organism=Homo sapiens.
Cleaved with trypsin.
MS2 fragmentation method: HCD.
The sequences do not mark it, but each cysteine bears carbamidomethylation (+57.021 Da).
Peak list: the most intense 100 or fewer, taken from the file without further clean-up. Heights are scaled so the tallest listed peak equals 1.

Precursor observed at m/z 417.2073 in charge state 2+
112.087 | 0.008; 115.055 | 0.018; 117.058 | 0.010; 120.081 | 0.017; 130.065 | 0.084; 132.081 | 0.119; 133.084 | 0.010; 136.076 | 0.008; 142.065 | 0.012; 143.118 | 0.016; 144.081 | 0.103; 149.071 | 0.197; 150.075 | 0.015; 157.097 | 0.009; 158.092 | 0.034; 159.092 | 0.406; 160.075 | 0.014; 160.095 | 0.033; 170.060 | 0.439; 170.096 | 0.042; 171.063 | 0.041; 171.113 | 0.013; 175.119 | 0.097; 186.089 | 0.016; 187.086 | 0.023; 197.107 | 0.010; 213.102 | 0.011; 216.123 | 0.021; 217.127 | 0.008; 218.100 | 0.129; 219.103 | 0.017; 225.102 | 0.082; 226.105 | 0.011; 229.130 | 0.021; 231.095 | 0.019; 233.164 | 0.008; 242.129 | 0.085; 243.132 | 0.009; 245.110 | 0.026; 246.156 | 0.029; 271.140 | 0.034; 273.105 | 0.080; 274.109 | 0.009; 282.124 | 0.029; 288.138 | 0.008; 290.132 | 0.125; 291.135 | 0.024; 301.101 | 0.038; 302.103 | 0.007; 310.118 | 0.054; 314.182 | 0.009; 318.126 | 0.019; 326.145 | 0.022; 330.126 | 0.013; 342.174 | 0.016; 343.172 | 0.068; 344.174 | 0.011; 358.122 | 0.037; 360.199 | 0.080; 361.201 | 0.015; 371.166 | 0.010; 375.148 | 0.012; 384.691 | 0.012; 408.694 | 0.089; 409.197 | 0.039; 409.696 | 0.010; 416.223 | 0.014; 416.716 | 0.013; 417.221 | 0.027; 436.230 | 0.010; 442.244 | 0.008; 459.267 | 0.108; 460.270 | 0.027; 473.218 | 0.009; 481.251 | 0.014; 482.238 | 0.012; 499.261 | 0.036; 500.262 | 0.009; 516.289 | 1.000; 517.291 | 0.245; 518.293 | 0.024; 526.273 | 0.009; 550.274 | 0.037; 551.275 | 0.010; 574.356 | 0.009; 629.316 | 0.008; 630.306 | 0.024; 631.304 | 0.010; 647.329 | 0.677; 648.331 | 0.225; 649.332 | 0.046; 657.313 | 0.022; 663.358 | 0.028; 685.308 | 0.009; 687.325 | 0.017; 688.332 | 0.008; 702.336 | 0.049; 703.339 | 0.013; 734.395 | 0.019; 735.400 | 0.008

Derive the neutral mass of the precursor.
A neutral mass of 832.400 Da follows from (m/z − 1.00728) × 2.

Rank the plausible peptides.
1) WMGVNAR - high

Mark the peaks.
112.087 R-NH3 immonium
157.097 GV internal
158.092 y1-NH3
159.092 W immonium
160.095 W immonium isotope
175.119 y1
186.089 NA internal
229.130 y2-NH3
246.156 y2
271.140 GVN internal
288.138 MGV internal
290.132 a2
291.135 a2 isotope
318.126 b2
342.174 GVNA internal
343.172 y3-NH3
344.174 y3-NH3 isotope
360.199 y3
361.201 y3 isotope
375.148 b3
408.694 precursor-NH3 2+
409.197 precursor-NH3 2+ isotope
409.696 precursor-NH3 2+ 2nd isotope
442.244 y4-NH3
459.267 y4
460.270 y4 isotope
499.261 y5-NH3
500.262 y5-NH3 isotope
516.289 y5
517.291 y5 isotope
518.293 y5 2nd isotope
630.306 y6-NH3
631.304 y6-NH3 isotope
647.329 y6
648.331 y6 isotope
649.332 y6 2nd isotope

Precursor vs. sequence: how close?
The calculated m/z is 417.2080, so the error is -1.6 ppm.

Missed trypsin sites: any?
No site was missed.

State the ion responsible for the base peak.
What appears at m/z 516.289 is y5, namely the last 5 residues (GVNAR), charge 1+.

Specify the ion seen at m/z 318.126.
The peak at m/z 318.126 comes from b2, that is, the first 2 residues (WM), charge 1+.